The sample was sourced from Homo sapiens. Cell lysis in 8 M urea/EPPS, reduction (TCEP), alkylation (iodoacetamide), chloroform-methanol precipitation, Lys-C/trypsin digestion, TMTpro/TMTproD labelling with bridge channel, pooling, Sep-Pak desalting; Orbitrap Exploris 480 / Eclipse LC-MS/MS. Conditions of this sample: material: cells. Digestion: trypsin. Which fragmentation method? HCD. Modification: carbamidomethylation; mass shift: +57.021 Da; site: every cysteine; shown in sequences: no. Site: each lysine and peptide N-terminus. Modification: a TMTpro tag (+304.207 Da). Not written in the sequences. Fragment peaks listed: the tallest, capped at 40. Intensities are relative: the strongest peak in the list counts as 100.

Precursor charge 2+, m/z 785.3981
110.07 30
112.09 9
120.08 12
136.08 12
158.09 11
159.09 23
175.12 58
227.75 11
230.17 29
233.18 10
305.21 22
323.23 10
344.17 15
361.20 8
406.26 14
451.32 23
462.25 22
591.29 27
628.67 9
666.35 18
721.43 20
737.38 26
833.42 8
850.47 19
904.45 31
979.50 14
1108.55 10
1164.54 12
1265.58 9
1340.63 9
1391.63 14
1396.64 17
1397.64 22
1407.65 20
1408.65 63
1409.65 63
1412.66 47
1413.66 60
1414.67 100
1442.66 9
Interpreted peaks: {"112.09": "R-NH3 immonium", "158.09": "y1-NH3", "159.09": "W immonium", "175.12": "y1", "305.21": "tag ion", "344.17": "y2-NH3", "361.20": "y2", "406.26": "b1", "462.25": "y3", "591.29": "y4", "666.35": "b3", "737.38": "b4", "833.42": "y6", "850.47": "b5", "904.45": "y7", "979.50": "b6", "1108.55": "b7", "1164.54": "y9"}
Suggested sequence: TMEALEETWR, 99%
Monoisotopic mass: 1568.7829 Da
Share of listed intensity explained: 37%
Backbone bonds with an ion: 8 of 9
Protein: Spectrin alpha chain, non-erythrocytic 1 (SPTAN1, Q13813)
Position in protein: 2171-2180
Taxon: Homo sapiens
Measured neutral mass: 1568.782 Da